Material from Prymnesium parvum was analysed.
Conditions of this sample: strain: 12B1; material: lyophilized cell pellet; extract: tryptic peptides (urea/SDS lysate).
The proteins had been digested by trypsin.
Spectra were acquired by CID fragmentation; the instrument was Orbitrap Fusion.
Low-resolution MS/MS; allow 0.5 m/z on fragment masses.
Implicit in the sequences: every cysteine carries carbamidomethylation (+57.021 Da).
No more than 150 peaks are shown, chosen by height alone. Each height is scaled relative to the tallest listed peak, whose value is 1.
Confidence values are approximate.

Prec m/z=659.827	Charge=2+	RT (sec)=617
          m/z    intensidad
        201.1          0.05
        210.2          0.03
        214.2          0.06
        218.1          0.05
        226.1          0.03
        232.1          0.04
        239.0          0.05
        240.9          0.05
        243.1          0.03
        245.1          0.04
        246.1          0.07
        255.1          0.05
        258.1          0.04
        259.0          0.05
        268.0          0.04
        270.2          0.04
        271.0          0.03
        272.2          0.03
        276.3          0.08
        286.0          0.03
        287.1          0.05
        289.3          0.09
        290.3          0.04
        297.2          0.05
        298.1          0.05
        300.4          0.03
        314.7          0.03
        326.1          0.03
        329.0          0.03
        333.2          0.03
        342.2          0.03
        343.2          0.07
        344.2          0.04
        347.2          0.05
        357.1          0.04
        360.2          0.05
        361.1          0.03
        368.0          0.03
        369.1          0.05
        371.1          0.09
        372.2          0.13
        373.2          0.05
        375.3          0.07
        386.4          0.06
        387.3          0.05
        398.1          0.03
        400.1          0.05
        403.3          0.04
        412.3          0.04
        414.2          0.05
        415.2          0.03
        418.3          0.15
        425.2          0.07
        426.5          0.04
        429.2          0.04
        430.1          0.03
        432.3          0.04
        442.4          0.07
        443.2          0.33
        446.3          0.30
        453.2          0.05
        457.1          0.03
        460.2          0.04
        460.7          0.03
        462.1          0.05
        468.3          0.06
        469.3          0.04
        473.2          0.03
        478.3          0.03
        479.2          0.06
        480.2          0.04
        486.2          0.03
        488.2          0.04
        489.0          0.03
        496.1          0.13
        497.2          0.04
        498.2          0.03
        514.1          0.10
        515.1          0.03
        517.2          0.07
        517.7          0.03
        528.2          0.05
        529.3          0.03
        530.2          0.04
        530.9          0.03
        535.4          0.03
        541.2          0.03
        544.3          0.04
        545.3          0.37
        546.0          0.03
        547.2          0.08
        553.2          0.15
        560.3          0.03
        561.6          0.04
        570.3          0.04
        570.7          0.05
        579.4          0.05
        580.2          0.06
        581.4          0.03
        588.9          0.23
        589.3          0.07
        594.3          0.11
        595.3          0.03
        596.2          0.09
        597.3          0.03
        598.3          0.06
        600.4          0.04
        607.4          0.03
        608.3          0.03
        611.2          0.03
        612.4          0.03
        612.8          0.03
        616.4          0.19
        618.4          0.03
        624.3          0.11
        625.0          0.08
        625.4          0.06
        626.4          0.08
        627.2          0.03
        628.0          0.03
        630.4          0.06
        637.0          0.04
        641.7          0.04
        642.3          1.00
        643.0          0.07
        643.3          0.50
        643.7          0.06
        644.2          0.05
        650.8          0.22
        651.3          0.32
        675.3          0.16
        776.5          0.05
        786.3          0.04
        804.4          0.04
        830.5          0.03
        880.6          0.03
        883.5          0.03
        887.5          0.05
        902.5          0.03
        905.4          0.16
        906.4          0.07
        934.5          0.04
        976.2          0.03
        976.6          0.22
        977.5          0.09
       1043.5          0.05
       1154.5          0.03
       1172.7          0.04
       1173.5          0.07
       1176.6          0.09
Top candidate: AAAEATEKEAAEK [99%]
Formula: C54H91N15O23
Calculated monoisotopic mass: 1317.6412 Da
Cleavages seen: 11 of 12
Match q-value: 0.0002
From protein: Rab-GAP TBC domain-containing protein (AB1Y20_022268, A0AB34JGK5)
Position in protein: 214-226
Observed mass: 1317.639 Da
Peak labels: 588.9 y_11++, 976.6 y_9, 650.8 parent-H2O++, 675.3 y_6, 905.4 y_8, 418.3 y_4, 553.2 y_10++, 624.3 y_12++, 1176.6 y_11, 977.5 y_9 13C, 547.2 y_5, 906.4 y_8 13C, 343.2 b_4, 214.2 b_3, 347.2 y_3, 1043.5 b_11, 414.2 b_5, 887.5 y_8-H2O, 804.4 y_7, 1154.5 b_12-H2O